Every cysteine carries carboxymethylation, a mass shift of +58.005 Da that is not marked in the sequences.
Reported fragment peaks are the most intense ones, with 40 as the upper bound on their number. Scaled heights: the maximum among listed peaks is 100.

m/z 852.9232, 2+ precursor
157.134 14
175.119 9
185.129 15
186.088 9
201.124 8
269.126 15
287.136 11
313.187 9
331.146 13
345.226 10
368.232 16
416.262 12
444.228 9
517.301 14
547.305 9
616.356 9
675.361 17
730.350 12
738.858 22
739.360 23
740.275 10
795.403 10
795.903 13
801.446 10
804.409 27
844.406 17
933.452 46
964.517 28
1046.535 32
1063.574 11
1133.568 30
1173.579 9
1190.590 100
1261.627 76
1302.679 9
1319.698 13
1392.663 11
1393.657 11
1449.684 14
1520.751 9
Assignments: y_11 1190.590, y_12 1261.627, y_8 933.452, y_9 1046.535, y_10 1133.568, y_7 804.409, prec-17(2+) 844.406, y_6 675.361, b_2 185.129, a_2 157.134, y_14 1449.684, int(QMA) 331.146, y_4 416.262, y_13 isotope 1393.657, y_13 1392.663, y_3 345.226, b_5 444.228, b_4 313.187, y_1 175.119, y_5 547.305, int(SL) 201.124
Sequences that fit:
- LAAGMAGSLEEQMAGLR, probability 99%
Mods: none
Formula: C70H121N21O24S2
Theoretical neutral mass: 1703.8335 Da
Precursor error: -1.0 ppm
Explained intensity: 66%
Cleavages seen: 14 of 16

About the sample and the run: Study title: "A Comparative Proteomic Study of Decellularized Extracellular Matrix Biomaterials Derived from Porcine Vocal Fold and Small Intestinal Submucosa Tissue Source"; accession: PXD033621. Species sampled: Sus scrofa. Recorded for this sample: material: vocal fold; treatment: decellularized. Enzymatic digestion was performed using trypsin. The instrument was Orbitrap Fusion.